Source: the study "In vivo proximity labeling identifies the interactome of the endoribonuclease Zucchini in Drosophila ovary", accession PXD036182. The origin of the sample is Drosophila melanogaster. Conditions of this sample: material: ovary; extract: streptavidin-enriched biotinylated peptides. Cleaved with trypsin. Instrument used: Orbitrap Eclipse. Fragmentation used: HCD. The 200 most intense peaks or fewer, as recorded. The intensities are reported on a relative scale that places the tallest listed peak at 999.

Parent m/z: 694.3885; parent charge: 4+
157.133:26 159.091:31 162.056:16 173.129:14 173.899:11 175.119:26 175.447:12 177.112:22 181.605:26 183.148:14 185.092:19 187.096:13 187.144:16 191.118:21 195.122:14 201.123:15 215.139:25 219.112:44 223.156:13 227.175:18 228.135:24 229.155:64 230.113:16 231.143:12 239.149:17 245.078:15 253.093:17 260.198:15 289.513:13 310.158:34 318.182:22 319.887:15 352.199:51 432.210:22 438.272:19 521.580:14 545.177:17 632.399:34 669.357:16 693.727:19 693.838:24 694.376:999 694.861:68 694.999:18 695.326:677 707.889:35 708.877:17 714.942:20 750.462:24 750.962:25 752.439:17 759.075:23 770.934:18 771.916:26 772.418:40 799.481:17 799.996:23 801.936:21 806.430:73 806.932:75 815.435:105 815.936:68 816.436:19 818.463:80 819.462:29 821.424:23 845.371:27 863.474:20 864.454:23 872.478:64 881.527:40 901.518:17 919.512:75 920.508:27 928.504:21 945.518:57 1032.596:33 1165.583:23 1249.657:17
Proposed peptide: ITHIYSTTLRIDQSILTGESVSVIK
How sure: good, 90%
Chemical formula: C123H208N32O40
Error: +0.8 ppm
Intensity explained: 22%
Backbone bonds with an ion: 10 of 24
Protein match: Calcium-transporting ATPase sarcoplasmic/endoplasmic reticulum type (SERCA, P22700)
Observed mass: 2773.525 Da
Order not fixed by the main ion series: I1-T2, I4-D12, G18-E19, S20-V23, I24-K25
Identified fragments: 187.144: a2, 215.139: b2, 260.198: y2, 352.199: b3, 632.399: y6, 707.889: b12++, 771.916: b13++, 772.418: b13++ isotope, 806.430: b14-H2O++, 806.932: b14-H2O++ isotope, 815.435: b14++, 815.936: b14++ isotope, 816.436: b14++ 2nd isotope, 818.463: y8, 819.462: y8 isotope, 919.512: y9, 920.508: y9 isotope, 1032.596: y10, 1249.657: b23-NH3++